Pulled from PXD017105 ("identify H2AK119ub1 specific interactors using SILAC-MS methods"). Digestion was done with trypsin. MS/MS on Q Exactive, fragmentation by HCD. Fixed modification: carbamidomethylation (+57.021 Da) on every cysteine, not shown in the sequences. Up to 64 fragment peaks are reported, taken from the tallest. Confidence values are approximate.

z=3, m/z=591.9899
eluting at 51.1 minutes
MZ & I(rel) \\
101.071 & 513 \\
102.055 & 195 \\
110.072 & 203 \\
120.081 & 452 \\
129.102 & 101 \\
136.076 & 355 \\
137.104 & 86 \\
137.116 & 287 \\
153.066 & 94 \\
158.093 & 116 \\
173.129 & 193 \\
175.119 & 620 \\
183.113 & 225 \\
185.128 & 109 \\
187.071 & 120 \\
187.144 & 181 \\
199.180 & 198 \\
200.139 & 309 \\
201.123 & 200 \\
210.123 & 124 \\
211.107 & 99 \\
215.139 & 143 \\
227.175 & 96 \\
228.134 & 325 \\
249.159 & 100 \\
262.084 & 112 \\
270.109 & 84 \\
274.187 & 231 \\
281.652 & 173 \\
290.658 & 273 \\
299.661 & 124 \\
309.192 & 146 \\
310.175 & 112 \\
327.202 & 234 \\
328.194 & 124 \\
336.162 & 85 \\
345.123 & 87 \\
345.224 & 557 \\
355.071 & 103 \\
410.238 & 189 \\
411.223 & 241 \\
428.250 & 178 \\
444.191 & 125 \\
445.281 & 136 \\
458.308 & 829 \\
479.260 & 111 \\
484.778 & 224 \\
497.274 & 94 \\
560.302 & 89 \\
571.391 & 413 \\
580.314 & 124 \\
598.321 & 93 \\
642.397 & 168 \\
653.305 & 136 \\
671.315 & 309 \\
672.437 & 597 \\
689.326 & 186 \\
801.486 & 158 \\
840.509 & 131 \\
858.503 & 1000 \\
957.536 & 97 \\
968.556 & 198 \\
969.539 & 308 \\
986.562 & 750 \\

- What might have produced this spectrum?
  QVVTCTVQGETLLAVR
Match confidence: 99%

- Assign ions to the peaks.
  101.071 [a1], 102.055 [immonium E], 158.093 [y1-NH3], 173.129 [internal-VT-CO], 175.119 [y1], 183.113 [internal-VT-H2O], 185.128 [internal-LA], 187.071 [internal-GE], 187.144 [internal-TL-CO], 199.180 [internal-LL-CO], 200.139 [a2], 201.123 [internal-VT], 210.123 [b2-H2O], 211.107 [b2-NH3], 215.139 [internal-TL], 227.175 [internal-LL], 228.134 [b2], 262.084 [internal-TC], 274.187 [y2], 309.192 [b3-H2O], 310.175 [b3-NH3], 327.202 [b3], 328.194 [y3-NH3], 345.224 [y3], 410.238 [b4-H2O], 411.223 [b4-NH3], 428.250 [b4], 458.308 [y4], 484.778 [y9-H2O++], 571.391 [y5], 671.315 [b6-H2O], 672.437 [y6], 689.326 [b6], 801.486 [y7], 858.503 [y8], 968.556 [y9-H2O], 969.539 [y9-NH3], 986.562 [y9]

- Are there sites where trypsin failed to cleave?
  There are none.

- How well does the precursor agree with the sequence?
  We calculate m/z 591.9891, so the error is +1.4 ppm.

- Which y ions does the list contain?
  y1, y2, y3, y4, y5, y6, y7, y8 and y9.

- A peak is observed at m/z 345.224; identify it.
  mz=345.224; ion=y3; description=the last 3 residues (AVR), charge 1+